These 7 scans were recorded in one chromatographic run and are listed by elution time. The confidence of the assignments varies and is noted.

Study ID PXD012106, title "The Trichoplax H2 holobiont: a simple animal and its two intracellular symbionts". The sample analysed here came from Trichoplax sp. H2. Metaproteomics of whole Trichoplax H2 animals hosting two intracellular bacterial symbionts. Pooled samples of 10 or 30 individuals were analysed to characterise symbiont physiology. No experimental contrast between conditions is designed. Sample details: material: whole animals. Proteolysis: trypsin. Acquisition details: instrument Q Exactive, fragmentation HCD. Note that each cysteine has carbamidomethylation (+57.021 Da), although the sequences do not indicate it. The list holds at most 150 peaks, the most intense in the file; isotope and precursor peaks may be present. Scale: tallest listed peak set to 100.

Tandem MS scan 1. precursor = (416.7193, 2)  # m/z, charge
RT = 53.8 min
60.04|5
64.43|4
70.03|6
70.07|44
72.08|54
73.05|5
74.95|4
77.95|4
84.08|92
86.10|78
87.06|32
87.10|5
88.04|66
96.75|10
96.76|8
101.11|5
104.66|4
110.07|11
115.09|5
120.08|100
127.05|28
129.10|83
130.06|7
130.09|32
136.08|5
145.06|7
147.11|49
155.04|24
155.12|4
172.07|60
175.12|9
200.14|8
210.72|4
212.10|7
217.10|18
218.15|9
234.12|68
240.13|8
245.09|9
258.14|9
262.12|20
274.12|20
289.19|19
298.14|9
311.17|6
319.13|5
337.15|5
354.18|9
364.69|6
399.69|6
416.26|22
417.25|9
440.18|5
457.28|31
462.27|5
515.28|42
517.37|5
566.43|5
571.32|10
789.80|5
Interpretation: NFNPAAAK
Probability: 0.99
Modified residues: none
Share of listed intensity explained: 51%
Bond coverage: 5 of 7
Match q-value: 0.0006
Source protein: Succinyl-CoA:3-ketoacid-coenzyme A transferase (TRIADDRAFT_64132, B3S3N3)
Fragment assignments:
immonium P: 70.07
immonium K-NH3: 84.08
a1+: 87.06
immonium K: 101.11
immonium F: 120.08
y1-H2O+: 129.10
y1-NH3+: 130.09
y1+: 147.11
y2-H2O+: 200.14
y2+: 218.15
a2+: 234.12
internal PAA: 240.13
b2-NH3+: 245.09
b2+: 262.12
y3+: 289.19
internal PAAA: 311.17
internal NPAA: 354.18
y5+: 457.28
y6+: 571.32

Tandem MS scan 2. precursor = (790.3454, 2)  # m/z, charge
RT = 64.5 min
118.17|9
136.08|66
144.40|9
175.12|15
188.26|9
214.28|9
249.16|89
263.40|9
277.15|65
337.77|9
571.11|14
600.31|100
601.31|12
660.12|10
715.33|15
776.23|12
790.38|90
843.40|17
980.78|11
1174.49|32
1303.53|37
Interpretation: IYESDEQDPQAER
Probability: 0.99
Modified residues: none
Share of listed intensity explained: 70%
Bond coverage: 6 of 12
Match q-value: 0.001
Source protein: Thioredoxin domain-containing protein (TRIADDRAFT_60230, B3S7N1)
Fragment assignments:
immonium Y: 136.08
y1+: 175.12
a2+: 249.16
b2+: 277.15
y5+: 600.31
y5+ isotope: 601.31
y6+: 715.33
y7+: 843.40
y10+: 1174.49
y11+: 1303.53

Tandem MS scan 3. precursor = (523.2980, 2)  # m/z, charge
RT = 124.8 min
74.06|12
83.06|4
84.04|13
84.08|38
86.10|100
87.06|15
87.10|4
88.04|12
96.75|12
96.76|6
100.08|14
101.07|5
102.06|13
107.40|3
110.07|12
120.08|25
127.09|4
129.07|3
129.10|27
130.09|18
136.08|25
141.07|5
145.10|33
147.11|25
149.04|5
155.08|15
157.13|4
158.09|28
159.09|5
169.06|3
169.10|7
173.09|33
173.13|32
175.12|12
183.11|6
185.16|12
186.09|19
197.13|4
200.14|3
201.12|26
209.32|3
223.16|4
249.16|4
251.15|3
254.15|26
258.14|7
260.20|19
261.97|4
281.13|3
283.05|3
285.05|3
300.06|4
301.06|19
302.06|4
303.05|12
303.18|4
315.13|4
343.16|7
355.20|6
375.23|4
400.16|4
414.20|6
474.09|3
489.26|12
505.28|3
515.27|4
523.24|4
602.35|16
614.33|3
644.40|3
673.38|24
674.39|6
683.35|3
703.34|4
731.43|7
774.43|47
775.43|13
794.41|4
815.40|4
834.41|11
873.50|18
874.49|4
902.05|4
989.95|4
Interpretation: ATVTALNDLK
Probability: 0.99
Modified residues: none
Share of listed intensity explained: 61%
Bond coverage: 8 of 9
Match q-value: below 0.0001
Source protein: FERM domain-containing protein (TRIADDRAFT_19795, B3RHY4)
Fragment assignments:
immonium T: 74.06
immonium K-NH3: 84.08
immonium L/I: 86.10
immonium N: 87.06
immonium L/I isotope: 87.10
immonium D: 88.04
y1-H2O+: 129.10
y1-NH3+: 130.09
a2+: 145.10
y1+: 147.11
b2-H2O+: 155.08
b2+: 173.09
internal TV-CO: 173.13
internal TV-H2O: 183.11
internal TV: 201.12
b3-H2O+: 254.15
y2+: 260.20
internal LND: 343.16
b4-H2O+: 355.20
y3+: 375.23
internal ALND: 414.20
y4+: 489.26
y5+: 602.35
y6+: 673.38
y6+ isotope: 674.39
y7+: 774.43
y7+ isotope: 775.43
y8+: 873.50
y8+ isotope: 874.49

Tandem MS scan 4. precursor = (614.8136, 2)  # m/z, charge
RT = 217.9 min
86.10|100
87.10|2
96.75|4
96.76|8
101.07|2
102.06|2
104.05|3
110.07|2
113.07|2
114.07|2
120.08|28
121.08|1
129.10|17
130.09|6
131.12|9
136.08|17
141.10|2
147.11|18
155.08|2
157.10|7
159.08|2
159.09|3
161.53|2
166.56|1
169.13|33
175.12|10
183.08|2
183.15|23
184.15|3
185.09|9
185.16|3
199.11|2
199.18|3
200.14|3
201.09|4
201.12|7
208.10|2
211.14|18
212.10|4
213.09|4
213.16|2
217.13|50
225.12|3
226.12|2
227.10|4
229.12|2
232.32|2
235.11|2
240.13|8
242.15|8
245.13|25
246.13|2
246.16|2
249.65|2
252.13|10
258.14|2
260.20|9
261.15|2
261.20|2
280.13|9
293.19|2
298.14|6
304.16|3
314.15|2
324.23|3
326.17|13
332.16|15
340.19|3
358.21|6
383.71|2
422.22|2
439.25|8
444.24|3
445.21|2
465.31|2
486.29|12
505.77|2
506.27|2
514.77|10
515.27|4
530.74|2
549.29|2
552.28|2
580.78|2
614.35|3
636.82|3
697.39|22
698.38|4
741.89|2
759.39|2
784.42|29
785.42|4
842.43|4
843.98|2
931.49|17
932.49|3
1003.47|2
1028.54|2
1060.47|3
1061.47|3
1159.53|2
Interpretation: (+42.01)-ASPFSPNPEIK
Probability: 0.99
Modified residues: acetylation on the N-terminus
Share of listed intensity explained: 60%
Bond coverage: 7 of 10
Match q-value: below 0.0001
Source protein: Aldehyde dehydrogenase domain-containing protein (TRIADDRAFT_37388, B3RSM8)
Fragment assignments:
immonium L/I: 86.10
immonium L/I isotope: 87.10
immonium E: 102.06
immonium F: 120.08
immonium F isotope: 121.08
y1-H2O+: 129.10
y1-NH3+: 130.09
y1+: 147.11
internal SP-CO: 157.10
b2-H2O+: 183.08
internal SP: 185.09
internal PE-CO: 199.11
b2+: 201.09
internal PN: 212.10
internal PF-CO: 217.13
internal PE: 227.10
internal FS: 235.11
internal PF: 245.13
internal PF isotope: 246.13
y2+: 260.20
y2+ isotope: 261.20
b3-H2O+: 280.13
b3+: 298.14
internal SPF-H2O: 314.15
internal SPF: 332.16
y6-H2O++: 340.19
y7-H2O++: 383.71
b4+: 445.21
y4+: 486.29
y9-H2O++: 505.77
y9-H2O++ isotope: 506.27
y9++: 514.77
y10-H2O++: 549.29
y6+: 697.39
y7+: 784.42
y7+ isotope: 785.42
y8+: 931.49
y8+ isotope: 932.49
y9+: 1028.54

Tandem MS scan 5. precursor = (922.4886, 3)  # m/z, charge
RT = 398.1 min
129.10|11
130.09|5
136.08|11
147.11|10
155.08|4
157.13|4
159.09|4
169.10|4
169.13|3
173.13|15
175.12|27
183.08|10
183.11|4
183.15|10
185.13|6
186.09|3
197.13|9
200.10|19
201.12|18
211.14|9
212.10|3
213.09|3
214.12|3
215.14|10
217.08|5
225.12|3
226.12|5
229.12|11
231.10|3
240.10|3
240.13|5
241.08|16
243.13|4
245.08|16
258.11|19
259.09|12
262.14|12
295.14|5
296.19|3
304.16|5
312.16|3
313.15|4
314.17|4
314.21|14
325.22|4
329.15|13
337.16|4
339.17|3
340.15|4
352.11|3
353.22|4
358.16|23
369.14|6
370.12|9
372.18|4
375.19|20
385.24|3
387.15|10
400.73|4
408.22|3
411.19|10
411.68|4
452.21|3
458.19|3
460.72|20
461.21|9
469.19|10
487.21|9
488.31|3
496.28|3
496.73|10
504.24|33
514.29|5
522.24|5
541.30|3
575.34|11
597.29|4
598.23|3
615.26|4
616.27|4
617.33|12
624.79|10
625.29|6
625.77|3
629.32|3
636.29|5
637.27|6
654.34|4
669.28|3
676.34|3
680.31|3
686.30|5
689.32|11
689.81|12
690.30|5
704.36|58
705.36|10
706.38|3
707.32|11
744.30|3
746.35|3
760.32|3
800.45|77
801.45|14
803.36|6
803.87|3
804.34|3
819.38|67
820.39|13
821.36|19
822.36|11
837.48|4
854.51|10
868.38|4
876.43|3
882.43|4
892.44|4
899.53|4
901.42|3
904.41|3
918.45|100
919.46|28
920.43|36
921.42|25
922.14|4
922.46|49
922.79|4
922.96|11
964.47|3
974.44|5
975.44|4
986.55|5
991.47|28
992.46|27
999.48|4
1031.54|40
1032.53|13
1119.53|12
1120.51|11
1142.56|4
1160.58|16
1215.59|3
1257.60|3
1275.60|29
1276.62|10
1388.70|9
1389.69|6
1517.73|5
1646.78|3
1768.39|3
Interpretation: SLLAELNLPAAIEDTGGNSVPQSLLDK
Probability: 0.90
Modified residues: none
Share of listed intensity explained: 14%
Bond coverage: 11 of 26
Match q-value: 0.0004
Source protein: BRO1 domain-containing protein (TRIADDRAFT_38299, B3S8N5)
Fragment assignments:
y1-H2O+: 129.10
y1-NH3+: 130.09
y1+: 147.11
a2+: 173.13
b2-H2O+: 183.11
b2+: 201.12
y2+: 262.14
b3-H2O+: 296.19
b3+: 314.21
b4+: 385.24
y7++: 400.73
y4+: 488.31
b5+: 514.29
y5+: 575.34
y7+: 800.45
y7+ isotope: 801.45
b8-NH3+: 837.48
b8+: 854.51
y9+: 986.55

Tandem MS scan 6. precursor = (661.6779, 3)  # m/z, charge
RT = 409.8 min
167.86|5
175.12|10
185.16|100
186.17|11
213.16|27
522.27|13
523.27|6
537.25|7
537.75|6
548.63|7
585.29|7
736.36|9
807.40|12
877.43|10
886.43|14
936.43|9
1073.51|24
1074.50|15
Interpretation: VIELDNLIHEAVDAFER
Probability: 0.90
Modified residues: none
Share of listed intensity explained: 87%
Bond coverage: 7 of 16
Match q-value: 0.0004
Source protein: Calponin-homology (CH) domain-containing protein (TRIADDRAFT_58131, B3S0Y6)
Fragment assignments:
y1+: 175.12
a2+: 185.16
a2+ isotope: 186.17
b2+: 213.16
y4+: 522.27
y4+ isotope: 523.27
y9++: 537.25
y6+: 736.36
y7+: 807.40
y15-NH3++: 877.43
y8+: 936.43
y9+: 1073.51
y9+ isotope: 1074.50

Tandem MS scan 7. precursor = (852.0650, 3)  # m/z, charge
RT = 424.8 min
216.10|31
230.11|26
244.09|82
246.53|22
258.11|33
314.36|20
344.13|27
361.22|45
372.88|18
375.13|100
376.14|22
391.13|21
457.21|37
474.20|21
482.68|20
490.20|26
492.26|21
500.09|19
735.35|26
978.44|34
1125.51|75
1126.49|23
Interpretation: NEMVPM(+15.99)DLIQELFDQGWMSVR
Probability: 0.70
Competing matches: NEM(+15.99)VPMDLIQELFDQGWMSVR (0.20)
The doubt is over which residue is modified.
Source protein: Short/branched chain specific acyl-CoA dehydrogenase, mitochondrial (TRIADDRAFT_19851, B3RK82)
Fragment assignments under the best match:
a2+: 216.10
internal QE-CO: 230.11
b2+: 244.09
internal QE: 258.11
y3+: 361.22
b3+: 375.13
b3+ isotope: 376.14
internal EMVP: 457.21
b4+: 474.20
y4+: 492.26
y6+: 735.35
y8+: 978.44
y9+: 1125.51